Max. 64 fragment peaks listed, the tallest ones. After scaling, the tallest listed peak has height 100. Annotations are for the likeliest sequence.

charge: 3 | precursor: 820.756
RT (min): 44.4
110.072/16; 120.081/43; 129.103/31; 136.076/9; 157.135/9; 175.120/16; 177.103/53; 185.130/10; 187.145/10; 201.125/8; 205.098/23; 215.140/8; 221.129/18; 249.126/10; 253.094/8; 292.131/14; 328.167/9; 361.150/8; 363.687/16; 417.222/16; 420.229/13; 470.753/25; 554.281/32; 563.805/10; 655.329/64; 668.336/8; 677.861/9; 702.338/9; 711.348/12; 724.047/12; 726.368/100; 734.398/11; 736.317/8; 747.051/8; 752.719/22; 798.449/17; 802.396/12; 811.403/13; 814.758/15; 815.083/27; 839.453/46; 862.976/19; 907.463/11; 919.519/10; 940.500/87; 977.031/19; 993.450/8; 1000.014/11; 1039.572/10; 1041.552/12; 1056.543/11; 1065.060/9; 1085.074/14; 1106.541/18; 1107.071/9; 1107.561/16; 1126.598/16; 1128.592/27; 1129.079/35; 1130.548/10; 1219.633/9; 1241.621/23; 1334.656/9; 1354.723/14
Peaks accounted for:
y1	175.120
y3	417.222
y4	554.281
y5	655.329
y5++	328.167
y6	726.368
y6++	363.687
y7	839.453
y7++	420.229
y8	940.500
y8++	470.753
y9	1039.572
y10	1126.598
y10++	563.805
y11	1241.621
y12	1354.723
y12++	677.861
y13++	734.398
y14++	798.449
y15++	862.976
y16++	919.519
y17++	977.031
y18++	1041.552
y19++	1085.074
y20++	1128.592
y20+++	752.719
b2	205.098
b3	292.131
b7	736.317
b9	993.450
b10	1106.541
b11	1219.633
b12	1334.656
b13++	711.348
b15++	811.403
b4-H2O	361.150
b13-H2O++	702.338
b15-H2O++	802.396
a2	177.103
p-H2O+++	814.758
p-NH3+++	815.083
internal-IA-CO	157.135
internal-IA	185.130
internal-TI-CO	187.145
internal-VT	201.125
internal-TI	215.140
imm H	110.072
imm F	120.081
Match: GFSSEDIEKILDSVTIATHNQR, 99%
Modifications: none
Chemical formula: C105H170N30O38
Theoretical neutral mass: 2459.2292 Da
Share of listed intensity explained: 82%
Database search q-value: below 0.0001
Species: Methanococcus maripaludis
Precursor neutral mass: 2459.246 Da
Residues the ladder does not order: G1-F2, N20-Q21

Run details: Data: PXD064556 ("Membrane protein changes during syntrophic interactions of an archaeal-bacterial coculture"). Species listed for the study: Nitratidesulfovibrio vulgaris str. Hildenborough and Methanococcus maripaludis S2. Sample details: material: whole cells; medium: CCMA medium, anaerobic, 37 °C; time: stationary phase. Protease for the digest: trypsin. MS/MS on Orbitrap Exploris 480, fragmentation by HCD.